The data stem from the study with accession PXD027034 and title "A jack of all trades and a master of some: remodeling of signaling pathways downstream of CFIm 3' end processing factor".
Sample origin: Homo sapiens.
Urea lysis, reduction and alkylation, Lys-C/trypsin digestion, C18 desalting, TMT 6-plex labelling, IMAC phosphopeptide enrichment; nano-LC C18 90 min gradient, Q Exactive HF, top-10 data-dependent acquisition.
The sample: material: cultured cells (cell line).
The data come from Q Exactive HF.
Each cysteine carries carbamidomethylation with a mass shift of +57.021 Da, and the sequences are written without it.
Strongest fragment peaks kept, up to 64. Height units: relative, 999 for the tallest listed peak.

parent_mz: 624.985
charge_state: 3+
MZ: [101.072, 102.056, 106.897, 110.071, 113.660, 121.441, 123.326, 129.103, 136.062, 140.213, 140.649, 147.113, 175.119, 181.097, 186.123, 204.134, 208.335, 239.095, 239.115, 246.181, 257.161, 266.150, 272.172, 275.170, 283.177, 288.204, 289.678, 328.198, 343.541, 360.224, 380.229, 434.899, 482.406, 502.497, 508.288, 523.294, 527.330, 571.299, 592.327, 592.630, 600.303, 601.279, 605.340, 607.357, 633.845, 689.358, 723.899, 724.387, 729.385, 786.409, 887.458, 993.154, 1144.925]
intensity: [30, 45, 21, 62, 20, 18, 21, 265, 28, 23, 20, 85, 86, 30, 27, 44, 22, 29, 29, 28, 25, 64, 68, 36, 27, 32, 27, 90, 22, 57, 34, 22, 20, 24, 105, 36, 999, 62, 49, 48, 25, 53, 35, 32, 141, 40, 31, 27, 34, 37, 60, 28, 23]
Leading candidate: unknown
Neutral mass: 1871.933 Da